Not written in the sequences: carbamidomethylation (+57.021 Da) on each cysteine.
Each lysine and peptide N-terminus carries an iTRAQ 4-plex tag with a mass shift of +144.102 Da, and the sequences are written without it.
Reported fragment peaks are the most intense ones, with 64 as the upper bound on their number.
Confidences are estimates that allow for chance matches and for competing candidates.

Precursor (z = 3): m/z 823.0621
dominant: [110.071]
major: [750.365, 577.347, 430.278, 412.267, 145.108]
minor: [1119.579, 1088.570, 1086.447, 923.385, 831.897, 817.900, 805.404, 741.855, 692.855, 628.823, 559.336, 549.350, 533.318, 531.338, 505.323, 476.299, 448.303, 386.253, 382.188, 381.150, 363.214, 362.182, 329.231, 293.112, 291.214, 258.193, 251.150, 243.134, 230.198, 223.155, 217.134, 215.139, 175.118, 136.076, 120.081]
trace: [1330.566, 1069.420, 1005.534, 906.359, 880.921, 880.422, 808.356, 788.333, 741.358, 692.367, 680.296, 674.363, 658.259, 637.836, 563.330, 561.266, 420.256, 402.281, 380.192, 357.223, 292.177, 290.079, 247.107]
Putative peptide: LATFPTTENHQDYPFHIEY
Estimated confidence: firm, 99%
Other candidates: n/a
Modifications: only the fixed ones; Elemental formula: C112[13C]3H159N26[15N]O34; Precursor mass error: +1.3 ppm; Matched intensity: 72%; Measured neutral mass: 2466.164 Da; Order not fixed by the main ion series: P5-E8, H16-Y19
Peak annotations:
y4 561.266
b1 258.193
b2 329.231
b3 430.278
b4 577.347
b8 1005.534
b9 1119.579
b10^2+ 628.823
b11^2+ 692.855
b12^2+ 750.365
b13^2+ 831.897
b14^2+ 880.422
y2-H2O 293.112
b3-H2O 412.267
b4-H2O 559.336
b12-H2O^2+ 741.358
b12-NH3^2+ 741.855
a1 230.198
a3 402.281
a4 549.350
internal-IE-CO 215.139
internal-HI-CO 223.155
internal-IE 243.134
internal-HI 251.150
internal-HIE-H2O 362.182
internal-HIE 380.192
internal-ENH 381.150
internal-PFH 382.188
internal-PTTENH 680.296
imm H 110.071
imm F 120.081
imm Y 136.076
cleaved tag 145.108
b14^2+ iso1 880.921

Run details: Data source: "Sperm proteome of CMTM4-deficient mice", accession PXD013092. Sample species: Mus musculus. Sample details: material: sperm; itraq mix: Cmtm4 knockout and wild type. Proteolysis: trypsin. MS/MS acquired on Q Exactive.